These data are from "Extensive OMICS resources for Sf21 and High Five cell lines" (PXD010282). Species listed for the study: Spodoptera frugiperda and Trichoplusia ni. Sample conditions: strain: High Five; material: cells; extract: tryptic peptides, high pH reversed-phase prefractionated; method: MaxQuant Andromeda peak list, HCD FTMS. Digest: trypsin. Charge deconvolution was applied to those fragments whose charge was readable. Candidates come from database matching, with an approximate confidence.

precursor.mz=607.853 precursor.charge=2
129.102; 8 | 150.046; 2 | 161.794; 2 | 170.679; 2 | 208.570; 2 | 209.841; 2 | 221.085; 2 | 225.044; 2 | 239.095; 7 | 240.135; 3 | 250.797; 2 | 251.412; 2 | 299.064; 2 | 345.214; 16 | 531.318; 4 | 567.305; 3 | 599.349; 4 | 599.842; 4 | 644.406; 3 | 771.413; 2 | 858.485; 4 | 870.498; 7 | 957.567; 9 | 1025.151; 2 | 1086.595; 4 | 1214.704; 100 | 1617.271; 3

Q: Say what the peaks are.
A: y3 +PTK = 345.214, y5 +SV = 531.318, y6 +I = 644.406, y8 +DV = 858.485, y9 +V = 957.567, y10 +E = 1086.595, b7 = 771.413, b8 +V = 870.498, y1-H2O = 129.102, b2-H2O = 240.135, prec-NH3++ = 599.349, prec = 1214.704

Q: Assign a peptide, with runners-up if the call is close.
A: KEVDVISVPTK (99%)

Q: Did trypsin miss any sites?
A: Yes, 1; the enzyme did not cut after K1.